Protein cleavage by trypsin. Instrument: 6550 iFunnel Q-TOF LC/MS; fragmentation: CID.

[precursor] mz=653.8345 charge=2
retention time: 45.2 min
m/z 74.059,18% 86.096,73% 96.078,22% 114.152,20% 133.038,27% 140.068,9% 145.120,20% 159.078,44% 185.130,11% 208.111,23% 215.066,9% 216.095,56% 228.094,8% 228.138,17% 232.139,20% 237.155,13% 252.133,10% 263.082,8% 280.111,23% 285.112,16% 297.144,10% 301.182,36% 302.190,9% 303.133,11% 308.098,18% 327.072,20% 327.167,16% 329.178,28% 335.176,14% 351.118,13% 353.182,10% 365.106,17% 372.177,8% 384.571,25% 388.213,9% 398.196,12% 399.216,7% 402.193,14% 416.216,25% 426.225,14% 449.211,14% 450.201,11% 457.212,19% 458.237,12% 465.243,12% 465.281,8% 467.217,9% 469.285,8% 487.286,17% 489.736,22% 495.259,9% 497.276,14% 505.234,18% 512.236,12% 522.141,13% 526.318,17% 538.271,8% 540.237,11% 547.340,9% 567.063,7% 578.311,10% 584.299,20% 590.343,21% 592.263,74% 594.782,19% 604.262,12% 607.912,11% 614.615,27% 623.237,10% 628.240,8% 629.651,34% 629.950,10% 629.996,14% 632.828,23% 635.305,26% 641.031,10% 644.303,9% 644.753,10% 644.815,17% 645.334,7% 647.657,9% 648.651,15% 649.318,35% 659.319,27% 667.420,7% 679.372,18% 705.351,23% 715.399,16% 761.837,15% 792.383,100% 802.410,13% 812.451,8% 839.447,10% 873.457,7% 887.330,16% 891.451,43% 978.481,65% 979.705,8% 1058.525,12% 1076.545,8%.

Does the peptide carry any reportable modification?
Nope.

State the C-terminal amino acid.
Residue: arginine (R).

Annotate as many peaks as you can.
* 232.139 = y2+ +GR
* 505.234 = y5+ +GTD
* 592.263 = y6+ +S
* 705.351 = y7+ +L
* 353.182 = y7++
* 792.383 = y8+ +S
* 891.451 = y9+ +V
* 978.481 = y10+ +S
* 159.078 = b2+ +TG
* 216.095 = b3+ +G
* 329.178 = b4+ +L
* 416.216 = b5+ +S
* 715.399 = b8+ +VSL
* 873.457 = y9-H2O+
* 398.196 = b5-H2O+
* 497.276 = b6-H2O+
* 584.299 = b7-H2O+
* 74.059 = a1+
* 644.815 = p-H2O++
* 86.096 = immonium L/I

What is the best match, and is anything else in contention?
{"TGGLSVSLSGTDGR": "firm"}

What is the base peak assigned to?
The ion y8+ accounts for m/z 792.383: the last 8 residues (SLSGTDGR), charge 1+.

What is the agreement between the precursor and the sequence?
Expected m/z 653.8335; deviation +1.5 ppm.

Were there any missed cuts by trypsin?
No, none.

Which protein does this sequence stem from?
AT-hook motif nuclear-localized protein (L484_024807, W9QWR8, Morus notabilis), residues 241 to 254.